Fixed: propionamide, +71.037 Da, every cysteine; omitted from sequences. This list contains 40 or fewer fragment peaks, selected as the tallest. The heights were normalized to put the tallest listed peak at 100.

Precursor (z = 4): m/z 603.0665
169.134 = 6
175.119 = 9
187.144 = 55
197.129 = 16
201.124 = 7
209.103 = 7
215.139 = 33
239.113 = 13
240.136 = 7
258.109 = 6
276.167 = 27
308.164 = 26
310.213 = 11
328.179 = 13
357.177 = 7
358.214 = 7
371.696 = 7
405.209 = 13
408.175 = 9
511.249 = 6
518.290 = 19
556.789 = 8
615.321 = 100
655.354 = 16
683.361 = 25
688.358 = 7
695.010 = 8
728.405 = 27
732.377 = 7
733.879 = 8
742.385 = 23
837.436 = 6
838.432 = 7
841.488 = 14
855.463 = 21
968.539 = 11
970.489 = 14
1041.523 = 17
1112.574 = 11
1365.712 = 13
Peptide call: LTLYDIAH[Oxidation]TPGVAADLSHIETR (prob. 70%)
Peak labels: 175.119 y1, 187.144 a2, 197.129 b2-18, 201.124 internal-LS, 215.139 b2, 258.109 internal-AAD, 276.167 y2, 310.213 b3-18, 328.179 y5^2, 357.177 internal-VAAD, 371.696 y6^2, 405.209 y3, 511.249 internal-PGVAAD, 518.290 y4, 556.789 y10^2, 655.354 y5, 683.361 y13^2, 732.377 y20^3, 733.879 y14^2, 742.385 y6, 855.463 y7, 970.489 y8, 1041.523 y9, 1112.574 y10, 1365.712 y13

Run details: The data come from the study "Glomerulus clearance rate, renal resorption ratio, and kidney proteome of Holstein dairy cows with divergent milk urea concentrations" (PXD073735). Material from Bos taurus was analysed. Sample details: strain: German Holstein; material: kidney cortex and medulla; medium: total mixed ration, 15% crude protein. enzyme=trypsin. The instrument in this experiment was Q Exactive HF.